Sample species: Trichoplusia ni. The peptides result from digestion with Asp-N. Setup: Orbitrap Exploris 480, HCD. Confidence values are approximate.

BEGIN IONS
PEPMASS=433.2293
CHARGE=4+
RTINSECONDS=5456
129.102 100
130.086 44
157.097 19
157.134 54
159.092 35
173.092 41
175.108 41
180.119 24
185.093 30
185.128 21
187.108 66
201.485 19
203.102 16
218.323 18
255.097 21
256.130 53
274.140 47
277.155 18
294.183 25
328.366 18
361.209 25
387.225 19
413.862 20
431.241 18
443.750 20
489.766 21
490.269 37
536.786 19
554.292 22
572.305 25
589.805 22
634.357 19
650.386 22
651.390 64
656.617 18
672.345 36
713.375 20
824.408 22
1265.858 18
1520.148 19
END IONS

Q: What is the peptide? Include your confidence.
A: TTAIAEAWARLDHKF (confidence 99%)

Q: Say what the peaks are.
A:
159.092 → immonium W
175.108 → a2
185.093 → b2-H2O
203.102 → b2
256.130 → b3-H2O
274.140 → b3
277.155 → y2-NH3
294.183 → y2
387.225 → b4
431.241 → y3
443.750 → y7 2+
536.786 → y8 2+
572.305 → y9 2+
672.345 → y11 2+

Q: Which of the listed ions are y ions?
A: y2, y3, y7, y8, y9 and y11.

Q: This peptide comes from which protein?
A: Tubulin alpha chain (LOC113497986, A0A2H4WW89), residues 381 to 395; it is shared, with other genes numbering 2.

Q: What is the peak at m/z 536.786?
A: At m/z 536.786: y8 2+, corresponding to the last 8 residues (WARLDHKF), charge 2+.

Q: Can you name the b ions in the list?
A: b2, b3 and b4.